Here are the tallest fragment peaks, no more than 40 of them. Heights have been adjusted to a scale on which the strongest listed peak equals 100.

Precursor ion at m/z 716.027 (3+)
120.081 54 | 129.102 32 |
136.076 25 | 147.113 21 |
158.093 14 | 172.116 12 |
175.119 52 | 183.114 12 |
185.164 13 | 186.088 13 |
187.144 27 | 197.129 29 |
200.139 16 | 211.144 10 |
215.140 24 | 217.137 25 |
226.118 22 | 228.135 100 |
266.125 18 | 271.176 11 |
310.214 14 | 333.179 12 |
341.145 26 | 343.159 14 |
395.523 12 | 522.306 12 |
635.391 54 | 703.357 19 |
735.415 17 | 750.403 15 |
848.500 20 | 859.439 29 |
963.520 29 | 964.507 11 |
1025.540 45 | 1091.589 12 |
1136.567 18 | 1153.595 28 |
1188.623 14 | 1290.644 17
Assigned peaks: 120.081: imm(F); 158.093: y1-NH3; 175.119: y1; 186.088: int. GQ; 200.139: a3; 228.135: b3; 266.125: int. HQ; 271.176: y2-NH3; 343.159: int. VGAD; 522.306: y4; 635.391: y5; 750.403: y6; 1025.540: y9; 1136.567: y10-NH3; 1153.595: y10; 1290.644: y11
First choice: GGIVGADGQTHQGAFDLSFLR (prob. 0.90)
Mods: none | Formula: C94H144N28O30 | Calculated monoisotopic mass: 2145.0603 Da | Explained intensity: 51% | Bond coverage: 8 of 20 | From protein: 1-deoxy-D-xylulose-5-phosphate synthase (dxs, B4EU31) | Protein's organism: Proteus mirabilis | Neutral mass: 2145.059 Da | Order not shown by the fragments: G1-I3, V4-T10, G13-F15, S18-L20

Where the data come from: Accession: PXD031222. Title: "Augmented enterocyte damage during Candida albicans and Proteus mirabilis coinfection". Species listed for the study: Candida albicans and Proteus mirabilis HI4320. Conditions of this sample: strain: HI4320; medium: KBM cell culture medium; treatment: none (unconditioned medium); time: 5 h. Digestion enzyme: trypsin. Mass spectrometer: Q Exactive HF.